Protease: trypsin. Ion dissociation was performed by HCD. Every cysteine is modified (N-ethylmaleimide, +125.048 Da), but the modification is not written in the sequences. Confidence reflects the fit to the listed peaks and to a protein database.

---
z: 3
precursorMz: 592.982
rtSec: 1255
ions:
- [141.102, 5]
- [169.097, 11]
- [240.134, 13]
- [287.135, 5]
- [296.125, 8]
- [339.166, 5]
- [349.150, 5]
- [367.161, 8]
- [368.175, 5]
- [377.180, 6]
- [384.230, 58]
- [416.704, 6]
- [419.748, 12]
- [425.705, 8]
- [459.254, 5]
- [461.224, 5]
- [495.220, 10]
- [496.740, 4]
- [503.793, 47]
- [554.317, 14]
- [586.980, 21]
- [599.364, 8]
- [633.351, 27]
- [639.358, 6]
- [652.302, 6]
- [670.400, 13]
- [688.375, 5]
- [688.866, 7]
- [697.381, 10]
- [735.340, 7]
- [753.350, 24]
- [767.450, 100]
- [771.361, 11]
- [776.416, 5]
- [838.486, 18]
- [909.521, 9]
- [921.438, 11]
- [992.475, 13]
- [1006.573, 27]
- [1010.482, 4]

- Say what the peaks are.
  767.450 is y7, 384.230 is y7^2, 503.793 is y10^2, 633.351 is y13^2, 1006.573 is y10, 753.350 is b8-H2O, 586.980 is parent-H2O^3, 838.486 is y8, 554.317 is y11^2, 240.134 is int. PAA, 670.400 is y6, 992.475 is b11-H2O, 419.748 is y8^2, 169.097 is int. PA, 921.438 is b10-H2O, 771.361 is b8, 697.381 is y14^2, 495.220 is b5-NH3, 909.521 is y9, 296.125 is b3-NH3, 599.364 is y5, 367.161 is b4-NH3, 688.866 is y14-NH3^2, 652.302 is b7-H2O, 776.416 is y16^2, 141.102 is int. PA-CO, 688.375 is y14-H2O^2, 287.135 is int. SAQ, 1010.482 is b11

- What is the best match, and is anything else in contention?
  {"QPSAQSATPAAPAARPQK": 0.99}

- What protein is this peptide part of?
  RNA pol II accessory factor, Cdc73 family-domain containing protein (FGENESH: predicted gene_15.227, A0A0K3CRG5, Rhodotorula toruloides), residues 241 to 258.

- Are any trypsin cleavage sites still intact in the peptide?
  No.

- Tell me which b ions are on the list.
  b8 and b11.